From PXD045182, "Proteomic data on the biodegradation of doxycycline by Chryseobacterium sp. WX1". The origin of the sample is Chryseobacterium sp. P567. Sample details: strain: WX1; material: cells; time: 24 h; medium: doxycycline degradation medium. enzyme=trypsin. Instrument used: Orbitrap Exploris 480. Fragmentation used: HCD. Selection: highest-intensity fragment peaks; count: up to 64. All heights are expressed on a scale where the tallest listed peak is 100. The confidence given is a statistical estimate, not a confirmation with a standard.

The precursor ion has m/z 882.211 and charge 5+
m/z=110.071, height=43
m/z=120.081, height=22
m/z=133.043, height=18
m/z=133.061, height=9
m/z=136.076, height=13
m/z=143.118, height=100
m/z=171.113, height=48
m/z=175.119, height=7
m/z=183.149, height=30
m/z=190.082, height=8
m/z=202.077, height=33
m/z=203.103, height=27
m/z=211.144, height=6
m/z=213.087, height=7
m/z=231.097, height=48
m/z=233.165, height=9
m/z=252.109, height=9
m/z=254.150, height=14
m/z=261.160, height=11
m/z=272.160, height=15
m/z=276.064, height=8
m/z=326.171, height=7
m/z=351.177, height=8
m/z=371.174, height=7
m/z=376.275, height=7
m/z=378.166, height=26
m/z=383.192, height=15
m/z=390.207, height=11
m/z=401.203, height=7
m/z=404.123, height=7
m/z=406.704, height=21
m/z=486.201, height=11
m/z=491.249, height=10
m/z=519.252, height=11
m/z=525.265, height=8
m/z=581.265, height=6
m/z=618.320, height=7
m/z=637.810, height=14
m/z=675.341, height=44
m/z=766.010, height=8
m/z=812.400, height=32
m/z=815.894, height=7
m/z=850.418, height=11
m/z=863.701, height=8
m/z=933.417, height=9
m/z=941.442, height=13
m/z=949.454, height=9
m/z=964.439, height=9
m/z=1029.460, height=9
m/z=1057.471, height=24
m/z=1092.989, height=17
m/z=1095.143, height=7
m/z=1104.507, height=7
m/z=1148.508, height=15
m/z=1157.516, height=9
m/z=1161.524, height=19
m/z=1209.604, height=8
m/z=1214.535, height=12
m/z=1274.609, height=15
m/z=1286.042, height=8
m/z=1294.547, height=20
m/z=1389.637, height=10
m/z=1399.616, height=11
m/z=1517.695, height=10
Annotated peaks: 175.119 y1 +R, 390.207 y3 +NT, 519.252 y4 +E, 618.320 y5 +V, 675.341 y6 +G, 812.400 y7 +H, 406.704 y7++, 941.442 y8 +E, 1104.507 y9 +Y, 1161.524 y10 +G, 581.265 y10++, 1274.609 y11 +L, 637.810 y11++, 1389.637 y12 +D, 1517.695 y13 +Q, 815.894 y14++ +L, 964.439 y16++ +C[Carbamidomethyl]H, 1057.471 y18++ +GE, 1092.989 y19++ +A, 1214.535 y21++ +DQ, 1294.547 y22++ +C[Carbamidomethyl], 1399.616 y24++ +PI, 933.417 y24+++, 1095.143 y28+++, 171.113 b2 +AV, 272.160 b3 +T, 401.203 b4 +E, 1148.508 y20-NH3++, 1286.042 y22-NH3++, 254.150 b3-H2O, 383.192 b4-H2O, 143.118 a2, 183.149 int. PL-CO, 203.103 int. TE-CO, 211.144 int. PL, 213.087 int. TE-H2O, 231.097 int. TE, 233.165 int. FL-CO, 252.109 int. NH, 261.160 int. FL, 276.064 int. DC[Carbamidomethyl], 326.171 int. PLD, 351.177 int. VNH, 371.174 int. C[Carbamidomethyl]PI, 378.166 int. TEF, 404.123 int. C[Carbamidomethyl]DQ, 486.201 int. PLDC[Carbamidomethyl], 491.249 int. TEFL, 110.071 H immonium, 120.081 F immonium, 133.043 C(cam) immonium, 136.076 Y immonium
Potential peptides:
1. AVTEFLLVNHPLDC[Carbamidomethyl]PIC[Carbamidomethyl]DQAGEC[Carbamidomethyl]HLQDLGYEHGVENTR [confident, 99%]
Modifications: carbamidomethylation on C14, carbamidomethylation on C17 and carbamidomethylation on C23 | Calculated mass: 4406.0154 Da | Explained intensity: 88% | Bonds covered: 23 of 37 | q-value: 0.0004